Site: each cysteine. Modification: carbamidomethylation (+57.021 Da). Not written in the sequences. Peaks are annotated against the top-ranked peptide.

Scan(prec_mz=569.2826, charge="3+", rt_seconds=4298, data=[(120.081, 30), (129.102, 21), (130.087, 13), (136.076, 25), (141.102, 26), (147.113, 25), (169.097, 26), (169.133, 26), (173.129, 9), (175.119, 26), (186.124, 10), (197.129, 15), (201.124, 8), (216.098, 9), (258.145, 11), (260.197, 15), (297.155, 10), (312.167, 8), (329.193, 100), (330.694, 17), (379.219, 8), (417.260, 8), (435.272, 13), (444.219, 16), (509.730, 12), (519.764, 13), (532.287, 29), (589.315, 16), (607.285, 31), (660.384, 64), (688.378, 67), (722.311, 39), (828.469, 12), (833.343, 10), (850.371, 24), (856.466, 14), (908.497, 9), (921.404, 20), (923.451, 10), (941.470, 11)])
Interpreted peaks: y1 +R 175.119, y3 +GP 329.193, y4 +D 444.219, y5 +Y 607.285, y6 +D 722.311, y7 +Q 850.371, y8 +A 921.404, y9^2 +P 509.730, b3 +IFR 417.260, b4 +N[Deamidated] 532.287, b5 +G 589.315, b6 +V 688.378, b8 +PA 856.466, y3-NH3 312.167, y7-NH3 833.343, a6 660.384, a8 828.469, internal-PA-CO 141.102, internal-PA 169.097, internal-VP-CO 169.133, internal-VP 197.129, internal-PAQ 297.155, imm. F 120.081, imm. Y 136.076
Sequence: IFRN[Deamidated]GVPAQDYDGPR (confidence 98%)
Modifications: deamidation on N4
Elemental formula: C75H112N22O24
Calculated mass: 1704.8220 Da
Share of listed intensity explained: 77%
Protein's organism: Caenorhabditis elegans
Measured neutral mass: 1704.826 Da
Residues the ladder does not order: I1-R3, G13-P14

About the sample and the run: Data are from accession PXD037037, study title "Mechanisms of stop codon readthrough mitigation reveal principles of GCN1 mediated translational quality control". Species in the dataset: Caenorhabditis elegans and Homo sapiens. Peptides were produced with trypsin as the protease. For these measurements the instrument was Q Exactive HF and fragmentation was done by HCD.